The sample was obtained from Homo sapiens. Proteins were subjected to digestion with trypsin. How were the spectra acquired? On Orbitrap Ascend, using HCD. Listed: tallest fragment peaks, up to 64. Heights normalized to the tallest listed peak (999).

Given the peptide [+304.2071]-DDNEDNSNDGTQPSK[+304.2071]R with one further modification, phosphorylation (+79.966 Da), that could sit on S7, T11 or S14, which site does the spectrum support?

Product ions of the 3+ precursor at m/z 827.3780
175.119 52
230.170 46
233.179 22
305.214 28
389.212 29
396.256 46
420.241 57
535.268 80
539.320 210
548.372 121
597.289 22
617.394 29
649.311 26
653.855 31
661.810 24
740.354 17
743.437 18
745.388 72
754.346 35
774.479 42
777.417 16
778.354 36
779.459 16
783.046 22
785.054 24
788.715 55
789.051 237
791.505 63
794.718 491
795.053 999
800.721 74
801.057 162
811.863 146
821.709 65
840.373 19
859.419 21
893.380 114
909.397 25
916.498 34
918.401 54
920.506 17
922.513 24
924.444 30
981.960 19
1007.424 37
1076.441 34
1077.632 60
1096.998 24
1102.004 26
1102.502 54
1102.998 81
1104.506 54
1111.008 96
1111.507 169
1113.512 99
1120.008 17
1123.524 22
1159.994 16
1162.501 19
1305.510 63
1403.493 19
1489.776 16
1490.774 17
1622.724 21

The modification is placed on S7, which gives [+304.2071]-DDNEDNS[+79.9663]NDGTQPSK[+304.2071]R. The ions y7^2+ at 539.320, y9^2+ at 653.855 and y7 at 1077.632 fit S7 and not T11. The modification must be on S7, not on S14, to fit y7^2+ at 539.320, y4 at 791.505 and y7 at 1077.632.

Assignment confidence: secure, 99%
Peak assignments:
mz,ion
795.053,p-H3PO4^3+ isotope
794.718,p-H3PO4^3+
539.320,y7^2+
893.380,b5
535.268,b2
745.388,y11-H3PO4^2+
821.709,p-NH3^3+
1305.510,b9-H3PO4
791.505,y4
1077.632,y7
420.241,b1
175.119,y1
396.256,y4^2+
774.479,y4-NH3
1007.424,b6
778.354,b4
1076.441,b7-H3PO4
653.855,y9^2+
924.444,y14-H3PO4^2+
617.394,int PSK[+304.2071]
305.214,cleaved tag
649.311,b3
1403.493,b9
981.960,y15-H3PO4^2+
1490.774,y11-H3PO4 isotope
1489.776,y11-H3PO4